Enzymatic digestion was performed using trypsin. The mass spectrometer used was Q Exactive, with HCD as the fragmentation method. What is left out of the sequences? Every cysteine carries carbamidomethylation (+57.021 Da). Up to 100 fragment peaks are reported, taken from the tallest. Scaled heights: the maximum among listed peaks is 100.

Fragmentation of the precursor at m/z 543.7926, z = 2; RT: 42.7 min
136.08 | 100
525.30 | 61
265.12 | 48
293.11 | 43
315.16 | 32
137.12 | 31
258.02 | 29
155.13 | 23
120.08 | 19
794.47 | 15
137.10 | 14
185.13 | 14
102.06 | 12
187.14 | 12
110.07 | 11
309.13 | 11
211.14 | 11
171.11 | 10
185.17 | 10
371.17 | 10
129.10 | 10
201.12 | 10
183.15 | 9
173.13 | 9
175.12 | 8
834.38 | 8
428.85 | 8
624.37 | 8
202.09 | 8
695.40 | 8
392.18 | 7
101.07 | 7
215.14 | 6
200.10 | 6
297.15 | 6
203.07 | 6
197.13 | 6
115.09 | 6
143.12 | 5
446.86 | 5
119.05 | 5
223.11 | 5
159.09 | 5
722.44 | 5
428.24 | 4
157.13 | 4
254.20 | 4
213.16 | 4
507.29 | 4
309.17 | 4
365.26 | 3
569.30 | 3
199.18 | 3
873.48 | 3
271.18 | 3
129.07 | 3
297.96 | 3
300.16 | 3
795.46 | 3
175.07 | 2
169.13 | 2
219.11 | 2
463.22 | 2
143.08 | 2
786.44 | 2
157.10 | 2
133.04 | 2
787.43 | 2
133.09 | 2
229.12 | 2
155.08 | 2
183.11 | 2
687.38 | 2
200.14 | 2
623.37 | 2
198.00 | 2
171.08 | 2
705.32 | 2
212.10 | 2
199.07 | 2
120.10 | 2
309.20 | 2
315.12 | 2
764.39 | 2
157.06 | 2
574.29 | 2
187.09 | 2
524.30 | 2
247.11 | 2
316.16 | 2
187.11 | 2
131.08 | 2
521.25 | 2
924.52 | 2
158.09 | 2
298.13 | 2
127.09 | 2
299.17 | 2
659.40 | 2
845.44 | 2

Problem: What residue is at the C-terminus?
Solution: Residue: lysine (K).

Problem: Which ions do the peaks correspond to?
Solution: 102.06 (Imm-E), 133.04 (Imm-C(cam)), 136.08 (Imm-Y), 137.12 (y1-H2O), 143.12 (int VA-CO), 155.13 (y1), 169.13 (int VP-CO), 171.11 (int VA), 183.15 (int PL-CO), 197.13 (int VP), 201.12 (int EV-CO), 211.14 (int PL), 229.12 (int EV), 265.12 (a2), 293.11 (b2), 297.15 (y2-H2O), 298.13 (y2-NH3), 300.16 (int EVA), 315.16 (y2), 371.17 (int PLC), 392.18 (b3), 428.24 (y3), 463.22 (b4), 507.29 (y4-H2O), 525.30 (y4), 624.37 (y5), 695.40 (y6), 794.47 (y7)

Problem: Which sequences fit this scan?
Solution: {"YEVAVPLCK(+8)": "near certain, 99%"}

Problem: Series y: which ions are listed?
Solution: y1, y2, y3, y4, y5, y6 and y7.

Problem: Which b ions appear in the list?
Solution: b2, b3 and b4.

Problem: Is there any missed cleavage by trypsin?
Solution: There are none.